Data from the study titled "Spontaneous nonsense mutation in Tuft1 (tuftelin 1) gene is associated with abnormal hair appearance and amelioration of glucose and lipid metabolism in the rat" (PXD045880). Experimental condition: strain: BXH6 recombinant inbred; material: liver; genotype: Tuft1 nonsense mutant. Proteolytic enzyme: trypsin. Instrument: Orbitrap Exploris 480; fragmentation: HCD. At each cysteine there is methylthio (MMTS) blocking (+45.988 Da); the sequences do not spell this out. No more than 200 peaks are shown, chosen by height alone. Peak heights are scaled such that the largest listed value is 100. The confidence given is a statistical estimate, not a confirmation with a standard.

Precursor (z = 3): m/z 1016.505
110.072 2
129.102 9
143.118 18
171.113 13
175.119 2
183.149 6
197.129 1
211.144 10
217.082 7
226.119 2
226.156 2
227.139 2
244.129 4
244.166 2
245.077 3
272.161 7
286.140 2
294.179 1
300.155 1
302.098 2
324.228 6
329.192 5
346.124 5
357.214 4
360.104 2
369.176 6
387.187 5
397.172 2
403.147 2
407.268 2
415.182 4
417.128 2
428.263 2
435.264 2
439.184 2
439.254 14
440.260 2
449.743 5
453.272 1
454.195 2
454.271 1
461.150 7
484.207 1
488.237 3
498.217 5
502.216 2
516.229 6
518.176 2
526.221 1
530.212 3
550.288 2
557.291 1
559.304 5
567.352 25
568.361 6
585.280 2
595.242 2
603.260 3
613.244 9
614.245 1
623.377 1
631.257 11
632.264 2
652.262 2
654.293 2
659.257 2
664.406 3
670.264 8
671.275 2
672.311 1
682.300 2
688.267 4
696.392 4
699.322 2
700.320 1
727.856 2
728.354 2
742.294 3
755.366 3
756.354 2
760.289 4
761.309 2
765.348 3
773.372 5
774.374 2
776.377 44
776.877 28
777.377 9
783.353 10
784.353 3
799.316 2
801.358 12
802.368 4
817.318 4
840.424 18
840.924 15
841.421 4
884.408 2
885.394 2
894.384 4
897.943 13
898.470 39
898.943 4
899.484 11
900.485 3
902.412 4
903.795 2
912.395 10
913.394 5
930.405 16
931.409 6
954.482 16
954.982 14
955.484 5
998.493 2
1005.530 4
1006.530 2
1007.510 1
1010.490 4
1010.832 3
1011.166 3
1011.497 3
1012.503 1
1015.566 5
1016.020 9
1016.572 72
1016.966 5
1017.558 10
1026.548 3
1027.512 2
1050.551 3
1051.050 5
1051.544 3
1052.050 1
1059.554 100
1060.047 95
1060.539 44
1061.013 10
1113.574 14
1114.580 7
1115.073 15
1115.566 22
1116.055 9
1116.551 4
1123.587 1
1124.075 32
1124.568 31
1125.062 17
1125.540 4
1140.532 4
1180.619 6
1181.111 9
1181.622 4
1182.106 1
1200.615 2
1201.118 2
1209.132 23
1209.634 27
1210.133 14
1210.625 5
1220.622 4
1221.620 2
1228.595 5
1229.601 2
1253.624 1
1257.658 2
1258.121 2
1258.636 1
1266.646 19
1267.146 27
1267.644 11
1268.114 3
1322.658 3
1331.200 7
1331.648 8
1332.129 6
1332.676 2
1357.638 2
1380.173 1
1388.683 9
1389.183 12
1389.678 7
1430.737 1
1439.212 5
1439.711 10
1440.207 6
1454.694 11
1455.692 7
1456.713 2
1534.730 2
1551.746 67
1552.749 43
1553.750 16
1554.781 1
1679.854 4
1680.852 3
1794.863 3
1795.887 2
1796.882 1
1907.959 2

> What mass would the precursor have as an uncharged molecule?
The calculation (m/z − 1.00728) × 3 returns 3046.493 Da.

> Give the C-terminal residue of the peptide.
Residue: arginine (R).

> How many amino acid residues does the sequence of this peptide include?
A total of 28 residues.

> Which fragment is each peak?
175.119 is y1 +R, 329.192 is y3 +GP, 428.263 is y4 +V, 559.304 is y5 +M, 898.470 is y8 +PLE, 449.743 is y8++, 1026.548 is y9 +Q, 1113.574 is y10 +S, 557.291 is y10++, 1228.595 is y11 +D, 1357.638 is y12 +E, 1454.694 is y13 +P, 727.856 is y13++, 1551.746 is y14 +P, 776.377 is y14++, 1679.854 is y15 +K, 840.424 is y15++, 1794.863 is y16 +D, 897.943 is y16++, 1907.959 is y17 +I, 954.482 is y17++, 1059.554 is y19++ +PI, 1124.075 is y20++ +E, 1180.619 is y21++ +L, 1209.132 is y22++ +G, 1266.646 is y23++ +D, 1439.212 is y26++ +TDE, 171.113 is b2 +GL, 272.161 is b3 +T, 387.187 is b4 +D, 516.229 is b5 +E, 631.257 is b6 +D, 688.267 is b7 +G, 801.358 is b8 +L, 930.405 is b9 +E, 1140.532 is b11 +PI, 1253.624 is b12 +I, 1388.683 is b26++, 1534.730 is y14-NH3, 1050.551 is y19-H2O++, 1051.050 is y19-NH3++, 1115.073 is y20-H2O++, 1200.615 is y22-NH3++, 1258.121 is y23-NH3++, 1322.658 is y24-NH3++, 369.176 is b4-H2O, 498.217 is b5-H2O, 613.244 is b6-H2O, 670.264 is b7-H2O, 783.353 is b8-H2O, 912.395 is b9-H2O, 1380.173 is b26-NH3++, 143.118 is a2, 244.166 is a3, 488.237 is a5, 603.260 is a6, 773.372 is a8, 902.412 is a9, 1010.490 is parent-H2O+++, 183.149 is internal PI-CO, 211.144 is internal PI, 217.082 is internal TD, 226.119 is internal QP, 226.156 is internal KP, 244.129 is internal DK, 245.077 is internal DE, 286.140 is internal DGL, 300.155 is internal GLE, 302.098 is internal EDG, 324.228 is internal PII, 346.124 is internal TDE, 357.214 is internal IDK, 360.104 is internal DED, 415.182 is internal EDGL, 417.128 is internal DEDG, 439.184 is internal PPED, 439.254 is internal PIID, 453.272 is internal LEPI, 461.150 is internal TDED, 567.352 is internal PIIDK, 664.406 is internal PIIDKP, 440.260 is internal PIID isotope, 614.245 is b6-H2O isotope, 632.264 is b6 isotope, 728.354 is y13++ isotope, 774.374 is a8 isotope, 776.877 is y14++ isotope, 777.377 is y14++ 2nd isotope, 784.353 is b8-H2O isotope, 802.368 is b8 isotope, 840.924 is y15++ isotope, 841.421 is y15++ 2nd isotope, 913.394 is b9-H2O isotope, 931.409 is b9 isotope, 954.982 is y17++ isotope, 955.484 is y17++ 2nd isotope, 1010.832 is parent-H2O+++ isotope, 1011.166 is parent-H2O+++ 2nd isotope, 1011.497 is parent-H2O+++ 3rd isotope, 1051.544 is y19-NH3++ isotope, 1052.050 is y19-NH3++ 2nd isotope, 1060.047 is y19++ isotope, 1060.539 is y19++ 2nd isotope, 1114.580 is y10 isotope, 1115.566 is y20-H2O++ isotope, 1124.568 is y20++ isotope, 1125.062 is y20++ 2nd isotope, 1181.111 is y21++ isotope, 1181.622 is y21++ 2nd isotope, 1201.118 is y22-NH3++ isotope, 1209.634 is y22++ isotope, 1210.133 is y22++ 2nd isotope, 1210.625 is y22++ 3rd isotope, 1229.601 is y11 isotope, 1267.146 is y23++ isotope, 1267.644 is y23++ 2nd isotope, 1389.183 is b26++ isotope, 1389.678 is b26++ 2nd isotope, 1439.711 is y26++ isotope, 1440.207 is y26++ 2nd isotope, 1455.692 is y13 isotope, 1552.749 is y14 isotope, 1553.750 is y14 2nd isotope, 1680.852 is y15 isotope

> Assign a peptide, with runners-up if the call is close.
1) GLTDEDGLEPIIDKPPEDSQPLEMVGPR (almost certain, 99%)

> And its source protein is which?
Inter-alpha-trypsin inhibitor heavy chain H1 (Itih1, B2RYM3), residues 607 to 634.

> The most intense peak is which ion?
Peak m/z 1059.554 -> y19++: the last 19 residues (PIIDKPPEDSQPLEMVGPR), charge 2+.

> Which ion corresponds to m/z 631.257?
m/z 631.257 is due to b6, that is, the first 6 residues (GLTDED), charge 1+.